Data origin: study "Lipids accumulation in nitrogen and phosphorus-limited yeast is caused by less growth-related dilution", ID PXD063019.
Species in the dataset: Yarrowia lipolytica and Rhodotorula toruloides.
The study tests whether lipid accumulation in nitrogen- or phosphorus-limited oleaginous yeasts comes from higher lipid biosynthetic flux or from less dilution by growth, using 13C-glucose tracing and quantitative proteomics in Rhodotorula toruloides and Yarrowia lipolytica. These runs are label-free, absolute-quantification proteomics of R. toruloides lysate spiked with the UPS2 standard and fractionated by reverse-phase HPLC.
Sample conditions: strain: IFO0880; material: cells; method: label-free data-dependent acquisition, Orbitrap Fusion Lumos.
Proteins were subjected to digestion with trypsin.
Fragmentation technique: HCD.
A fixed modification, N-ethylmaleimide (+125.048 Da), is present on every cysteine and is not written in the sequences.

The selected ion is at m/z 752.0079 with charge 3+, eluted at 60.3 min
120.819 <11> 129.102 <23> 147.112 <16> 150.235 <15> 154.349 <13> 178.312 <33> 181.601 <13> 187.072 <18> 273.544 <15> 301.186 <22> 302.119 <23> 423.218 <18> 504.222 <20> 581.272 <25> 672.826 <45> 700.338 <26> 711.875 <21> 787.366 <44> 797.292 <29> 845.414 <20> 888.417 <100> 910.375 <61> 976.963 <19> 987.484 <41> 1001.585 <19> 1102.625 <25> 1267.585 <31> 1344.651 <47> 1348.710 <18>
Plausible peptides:
* TCSENHLPPYVTSYDQFK - 90%
Mods: only the fixed ones | Monoisotopic mass: 2253.0048 Da | Error: -1.3 ppm | Intensity explained: 59% | Bonds covered: 8 of 17 | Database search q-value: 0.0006 | Measured neutral mass: 2253.002 Da
Fragment assignments:
| m/z | ion |
|---|---|
| 129.102 | y1-H2O |
| 147.112 | y1 |
| 302.119 | a2 |
| 504.222 | b8++ |
| 672.826 | y11++ |
| 700.338 | y5 |
| 787.366 | y6 |
| 797.292 | b6 |
| 888.417 | y7 |
| 910.375 | b7 |
| 987.484 | y8 |
| 1344.651 | y11 |